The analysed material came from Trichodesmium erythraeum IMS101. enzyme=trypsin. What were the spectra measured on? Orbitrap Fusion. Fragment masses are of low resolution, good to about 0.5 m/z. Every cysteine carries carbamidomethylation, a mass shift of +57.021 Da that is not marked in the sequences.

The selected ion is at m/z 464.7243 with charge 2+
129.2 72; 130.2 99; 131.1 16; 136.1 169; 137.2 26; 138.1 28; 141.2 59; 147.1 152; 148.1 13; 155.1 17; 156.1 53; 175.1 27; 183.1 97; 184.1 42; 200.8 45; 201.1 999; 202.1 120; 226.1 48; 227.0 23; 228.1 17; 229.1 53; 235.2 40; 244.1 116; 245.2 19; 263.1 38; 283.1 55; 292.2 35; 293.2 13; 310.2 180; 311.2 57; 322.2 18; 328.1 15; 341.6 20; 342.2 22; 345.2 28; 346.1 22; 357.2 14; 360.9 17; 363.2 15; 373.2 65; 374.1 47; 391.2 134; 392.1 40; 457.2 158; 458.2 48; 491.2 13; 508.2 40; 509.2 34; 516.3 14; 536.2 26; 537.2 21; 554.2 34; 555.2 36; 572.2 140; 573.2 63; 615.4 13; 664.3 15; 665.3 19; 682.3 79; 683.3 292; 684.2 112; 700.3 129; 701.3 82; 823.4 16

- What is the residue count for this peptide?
  Peptide length = 7 residues.

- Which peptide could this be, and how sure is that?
  DLQDFYK
Probability: 99%

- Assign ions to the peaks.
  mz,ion
129.2,y1-H2O
136.1,immonium Y
147.1,y1
201.1,a2
229.1,b2
292.2,y2-H2O
310.2,y2
457.2,y3
458.2,y3 M+1
554.2,y4-H2O
555.2,y4-NH3
572.2,y4
573.2,y4 M+1
682.3,y5-H2O
683.3,y5-NH3
684.2,y5-NH3 M+1
700.3,y5

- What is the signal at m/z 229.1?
  Ion: b2. m/z: 229.1. Corresponds to the first 2 residues (DL), charge 1+.

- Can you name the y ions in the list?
  y1, y2, y3, y4 and y5.

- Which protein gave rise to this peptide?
  Peptidase-like (Tery_1974, Q113U9), residues 667 to 673 (not unique: other genes encoding it, 1).

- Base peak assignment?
  The m/z 201.1 peak is a2, meaning the first 2 residues (DL), charge 1+, minus CO.